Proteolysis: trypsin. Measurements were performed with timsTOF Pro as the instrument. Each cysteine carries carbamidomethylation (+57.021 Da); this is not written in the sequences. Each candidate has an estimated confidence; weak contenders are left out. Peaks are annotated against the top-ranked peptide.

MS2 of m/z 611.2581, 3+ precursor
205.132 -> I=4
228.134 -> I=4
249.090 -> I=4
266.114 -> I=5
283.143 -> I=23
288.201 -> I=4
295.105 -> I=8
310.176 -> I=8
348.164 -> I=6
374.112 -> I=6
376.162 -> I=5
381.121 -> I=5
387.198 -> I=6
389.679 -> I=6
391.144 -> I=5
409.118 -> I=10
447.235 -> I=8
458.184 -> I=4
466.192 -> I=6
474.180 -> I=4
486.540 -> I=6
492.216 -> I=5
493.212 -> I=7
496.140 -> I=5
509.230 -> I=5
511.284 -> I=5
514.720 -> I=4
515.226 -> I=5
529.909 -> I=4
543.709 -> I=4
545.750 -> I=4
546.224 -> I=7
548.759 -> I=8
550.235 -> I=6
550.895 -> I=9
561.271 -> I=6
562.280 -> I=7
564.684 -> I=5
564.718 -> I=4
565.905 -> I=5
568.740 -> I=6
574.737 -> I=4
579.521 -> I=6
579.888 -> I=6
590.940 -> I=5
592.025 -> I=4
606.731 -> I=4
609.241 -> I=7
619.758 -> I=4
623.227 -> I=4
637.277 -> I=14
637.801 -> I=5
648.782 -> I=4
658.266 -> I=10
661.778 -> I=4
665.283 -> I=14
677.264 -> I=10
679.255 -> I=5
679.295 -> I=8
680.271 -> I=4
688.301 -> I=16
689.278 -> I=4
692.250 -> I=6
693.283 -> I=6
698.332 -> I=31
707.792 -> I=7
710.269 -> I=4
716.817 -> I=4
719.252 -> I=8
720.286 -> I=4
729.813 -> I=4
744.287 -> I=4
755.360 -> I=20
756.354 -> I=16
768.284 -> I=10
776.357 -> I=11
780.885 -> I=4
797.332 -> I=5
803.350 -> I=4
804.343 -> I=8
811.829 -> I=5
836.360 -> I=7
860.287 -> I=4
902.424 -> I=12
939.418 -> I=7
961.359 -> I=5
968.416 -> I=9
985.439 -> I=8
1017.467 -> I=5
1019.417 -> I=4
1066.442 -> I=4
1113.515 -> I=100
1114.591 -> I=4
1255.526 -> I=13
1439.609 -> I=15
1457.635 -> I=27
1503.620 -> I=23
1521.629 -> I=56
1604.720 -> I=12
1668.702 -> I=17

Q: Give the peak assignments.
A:
a2 283.143
y2 310.176
internal M(+15.99)TC 409.118
y3 447.235
y10-NH3²⁺ 548.759
y5 561.271
y11²⁺ 637.277
y12-NH3²⁺ 679.295
b12²⁺ 693.283
y6 698.332
b5 719.252
y7 755.360
y8 902.424
y10 1113.515
y13-CH4SO 1457.635
y13-H2O 1503.620
y13 1521.629
y14 1668.702

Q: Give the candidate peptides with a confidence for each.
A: YFM(+15.99)TCPNFGHGGHYK
Certainty: confident

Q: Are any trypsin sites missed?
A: There are none.

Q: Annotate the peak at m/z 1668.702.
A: The peak at m/z 1668.702 is y14: the last 14 residues (FMTCPNFGHGGHYK), charge 1+.

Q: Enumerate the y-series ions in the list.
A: y2, y3, y5, y6, y7, y8, y10, y11, y13 and y14.

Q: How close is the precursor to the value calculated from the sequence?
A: With a calculated m/z of 611.2608, the error comes to -4.5 ppm.